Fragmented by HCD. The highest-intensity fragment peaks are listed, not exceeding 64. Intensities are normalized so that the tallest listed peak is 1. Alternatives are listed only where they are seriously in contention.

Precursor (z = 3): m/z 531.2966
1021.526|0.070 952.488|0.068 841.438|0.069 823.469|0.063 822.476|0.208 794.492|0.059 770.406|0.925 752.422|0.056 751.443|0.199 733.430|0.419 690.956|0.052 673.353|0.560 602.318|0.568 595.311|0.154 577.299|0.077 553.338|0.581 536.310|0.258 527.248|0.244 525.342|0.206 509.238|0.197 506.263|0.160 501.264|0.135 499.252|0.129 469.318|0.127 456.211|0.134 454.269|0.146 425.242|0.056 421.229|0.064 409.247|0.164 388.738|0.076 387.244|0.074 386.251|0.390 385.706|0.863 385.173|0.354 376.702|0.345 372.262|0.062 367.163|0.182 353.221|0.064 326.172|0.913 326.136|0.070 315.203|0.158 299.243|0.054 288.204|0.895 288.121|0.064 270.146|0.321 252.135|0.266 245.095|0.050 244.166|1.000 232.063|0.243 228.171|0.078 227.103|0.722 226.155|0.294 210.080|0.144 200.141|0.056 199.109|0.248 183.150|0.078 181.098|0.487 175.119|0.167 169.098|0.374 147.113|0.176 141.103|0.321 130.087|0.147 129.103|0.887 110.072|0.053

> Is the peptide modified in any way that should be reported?
No, none.

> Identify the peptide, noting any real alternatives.
KVPEVPTAPATDAAPK
Confidence: 0.99

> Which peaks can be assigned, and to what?
129.103 → y1-H2O
130.087 → y1-NH3
141.103 → internal-AP-CO
147.113 → y1
169.098 → internal-AP
181.098 → internal-PT-H2O
199.109 → internal-PT
226.155 → y2-H2O
227.103 → internal-PE
228.171 → b2
244.166 → y2
252.135 → internal-PTA-H2O
270.146 → internal-PTA
288.121 → internal-ATD
315.203 → y3
326.172 → internal-VPE
376.702 → y8-H2O²⁺
385.173 → internal-PATD
385.706 → y8²⁺
421.229 → y9²⁺
425.242 → internal-VPEV
454.269 → b4
456.211 → internal-PATDA
501.264 → y5
525.342 → a5
527.248 → internal-PATDAA
536.310 → b5-NH3
553.338 → b5
595.311 → b12-NH3²⁺
602.318 → y6
673.353 → y7
733.430 → b7-H2O
751.443 → b7
770.406 → y8
822.476 → b8
841.438 → y9
1021.526 → y11-H2O

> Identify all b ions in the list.
b2, b4, b5, b7 and b8.

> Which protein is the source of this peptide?
Septin-9 (SEPTIN9, Q9UHD8), residues 171 to 186.

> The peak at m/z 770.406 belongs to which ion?
m/z 770.406 is labelled y8, which refers to the last 8 residues (PATDAAPK), charge 1+.